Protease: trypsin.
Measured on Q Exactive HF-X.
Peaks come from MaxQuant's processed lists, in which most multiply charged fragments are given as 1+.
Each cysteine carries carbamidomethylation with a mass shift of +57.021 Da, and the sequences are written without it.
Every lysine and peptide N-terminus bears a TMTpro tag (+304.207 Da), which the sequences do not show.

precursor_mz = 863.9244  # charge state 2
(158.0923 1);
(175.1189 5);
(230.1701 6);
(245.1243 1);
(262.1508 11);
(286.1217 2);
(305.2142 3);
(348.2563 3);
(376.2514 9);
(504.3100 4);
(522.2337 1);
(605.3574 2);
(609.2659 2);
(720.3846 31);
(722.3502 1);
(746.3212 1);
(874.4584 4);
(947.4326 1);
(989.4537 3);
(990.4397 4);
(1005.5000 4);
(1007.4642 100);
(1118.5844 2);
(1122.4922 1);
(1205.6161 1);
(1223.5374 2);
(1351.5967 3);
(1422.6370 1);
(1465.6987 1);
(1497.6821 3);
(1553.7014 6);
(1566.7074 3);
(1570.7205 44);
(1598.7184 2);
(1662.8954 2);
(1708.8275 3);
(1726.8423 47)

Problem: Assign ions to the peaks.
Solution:
m/z 175.1189: y1 +R
m/z 262.1508: y2 +S
m/z 522.2337: y4 +ME
m/z 609.2659: y5 +S
m/z 722.3502: y6 +I
m/z 1007.4642: y9 +PGM
m/z 1122.4922: y10 +D
m/z 1223.5374: y11 +T
m/z 1351.5967: y12 +Q
m/z 376.2514: b1 +A
m/z 504.3100: b2 +Q
m/z 605.3574: b3 +T
m/z 720.3846: b4 +D
m/z 874.4584: b6 +PG
m/z 1005.5000: b7 +M
m/z 1118.5844: b8 +I
m/z 1205.6161: b9 +S
m/z 1465.6987: b11 +ME
m/z 158.0923: y1-NH3
m/z 245.1243: y2-NH3
m/z 989.4537: y9-H2O
m/z 990.4397: y9-NH3
m/z 348.2563: a1
m/z 1726.8423: precursor
m/z 286.1217: int. PGM
m/z 305.2142: whole tag

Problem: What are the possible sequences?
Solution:
1. AQTDPGMISMESR, almost certain, 99%

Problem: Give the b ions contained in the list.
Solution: b1, b2, b3, b4, b6, b7, b8, b9 and b11.

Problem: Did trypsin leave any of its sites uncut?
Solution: There are none.